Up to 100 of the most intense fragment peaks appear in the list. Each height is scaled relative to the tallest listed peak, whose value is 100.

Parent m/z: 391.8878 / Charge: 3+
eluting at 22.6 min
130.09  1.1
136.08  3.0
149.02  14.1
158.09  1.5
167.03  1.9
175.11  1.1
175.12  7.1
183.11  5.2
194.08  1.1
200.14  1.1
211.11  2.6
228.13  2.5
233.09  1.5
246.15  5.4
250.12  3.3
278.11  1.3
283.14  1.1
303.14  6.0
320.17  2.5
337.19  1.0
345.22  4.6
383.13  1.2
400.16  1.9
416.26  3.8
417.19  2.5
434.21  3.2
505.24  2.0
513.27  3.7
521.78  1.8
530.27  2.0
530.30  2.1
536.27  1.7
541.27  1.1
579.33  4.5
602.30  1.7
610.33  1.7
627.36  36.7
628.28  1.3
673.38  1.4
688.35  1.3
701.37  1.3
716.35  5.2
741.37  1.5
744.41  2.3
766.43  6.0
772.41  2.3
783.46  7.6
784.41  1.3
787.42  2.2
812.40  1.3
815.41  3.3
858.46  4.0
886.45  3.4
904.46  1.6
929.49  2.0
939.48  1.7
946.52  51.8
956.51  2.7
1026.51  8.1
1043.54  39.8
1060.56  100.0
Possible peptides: {"LNYRPNAVAR": "99%"}
PTMs: none
Calculated monoisotopic mass: 1172.6414 Da
Mass error: +0.1 ppm
Explained intensity: 75%
Cleavages seen: 9 of 9
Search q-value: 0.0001
Organism: Staphylococcus aureus
Labelled peaks: 136.08 is imm Y; 158.09 is y1-NH3; 175.12 is y1; 200.14 is a2; 211.11 is b2-NH3; 228.13 is b2; 246.15 is y2; 250.12 is internal NY-CO; 278.11 is internal NY; 283.14 is internal PNA; 320.17 is internal YR; 345.22 is y3; 416.26 is y4; 434.21 is internal NYR; 530.27 is b4-NH3; 530.30 is y5; 610.33 is y6-NH3; 627.36 is y6; 741.37 is b6-NH3; 766.43 is y7-NH3; 783.46 is y7; 812.40 is b7-NH3; 929.49 is y8-NH3; 946.52 is y8; 1043.54 is y9-NH3; 1060.56 is y9

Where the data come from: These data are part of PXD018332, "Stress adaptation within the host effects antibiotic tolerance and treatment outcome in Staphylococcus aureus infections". organism=Staphylococcus aureus. Sample details: extract: insoluble protein fraction, trypsin digest. Cleavage enzyme: trypsin. Acquired on Q Exactive.